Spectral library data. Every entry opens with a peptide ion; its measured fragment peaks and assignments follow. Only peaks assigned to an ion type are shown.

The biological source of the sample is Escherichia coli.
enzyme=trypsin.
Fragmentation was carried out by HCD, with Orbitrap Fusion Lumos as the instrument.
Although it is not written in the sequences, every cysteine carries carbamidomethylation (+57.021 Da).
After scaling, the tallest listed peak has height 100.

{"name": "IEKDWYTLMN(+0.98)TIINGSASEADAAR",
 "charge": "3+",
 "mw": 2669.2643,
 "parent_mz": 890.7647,
 "mz": [215.140, 317.194, 503.259, 524.738, 581.280, 632.302, 672.338, 688.347, 689.824, 698.830, 719.335, 745.861, 746.365, 755.371, 790.372, 807.406, 811.381, 811.914, 835.402, 867.925, 877.404, 884.761, 918.444, 934.426, 936.450, 1030.460, 1031.446, 1031.523, 1048.469, 1049.535, 1144.528, 1161.553, 1180.575, 1274.639, 1295.600, 1375.691, 1378.641, 1396.650, 1490.714, 1509.733],
 "rel_int": [7, 14, 13, 9, 6, 11, 8, 6, 8, 6, 41, 15, 18, 11, 30, 7, 26, 11, 16, 7, 25, 28, 11, 59, 16, 7, 9, 6, 100, 25, 8, 49, 20, 15, 7, 6, 9, 15, 12, 15],
 "annotation": ["a2", "y3", "y5", "y11^2+", "y12^2+", "y6", "b5", "y14^2+", "b11-H2O^2+", "b11^2+", "y7", "y15^2+", "b12-H2O^2+", "b12^2+", "y8", "a6", "y16^2+", "b13^2+", "b6", "y17^2+", "y9", "precursor-H2O^3+", "y18^2+", "y10", "b7", "y11-H2O", "y11-NH3", "b8-H2O", "y11", "b8", "y12-NH3", "y12", "b9", "y13", "b10", "y14", "b11-H2O", "b11", "y15", "b12"]}
Match confidence: high, 99%

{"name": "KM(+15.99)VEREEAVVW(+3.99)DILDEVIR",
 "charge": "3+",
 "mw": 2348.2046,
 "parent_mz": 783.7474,
 "mz": [175.119, 459.723, 495.242, 516.316, 544.776, 594.310, 631.344, 689.349, 744.428, 746.862, 762.412, 777.741, 803.404, 836.429, 857.512, 859.945, 917.459, 972.539, 981.982, 989.475, 1024.545, 1037.549, 1038.051, 1088.546, 1111.066, 1123.616, 1144.600, 1145.594, 1162.614, 1187.613, 1261.683],
 "rel_int": [16, 12, 26, 23, 92, 74, 55, 39, 97, 69, 27, 37, 27, 9, 55, 17, 16, 100, 10, 18, 9, 12, 19, 48, 29, 9, 10, 11, 92, 25, 35],
 "annotation": ["y1", "b7^2+", "b8^2+", "y4", "b9^2+", "b10^2+", "y5", "b11^2+", "y6", "b12^2+", "precursor-CH4SO^3+", "precursor-H2O^3+", "b13^2+", "y14-H2O^2+", "y7", "b14^2+", "b15^2+", "y8", "b16^2+", "b8", "b9-CH4SO", "y17^2+", "y17^2+ isotope", "b9", "y18^2+", "b10-CH4SO", "y9-H2O", "y9-NH3", "y9", "b10", "y10"]}
Match confidence: fairly high, 90%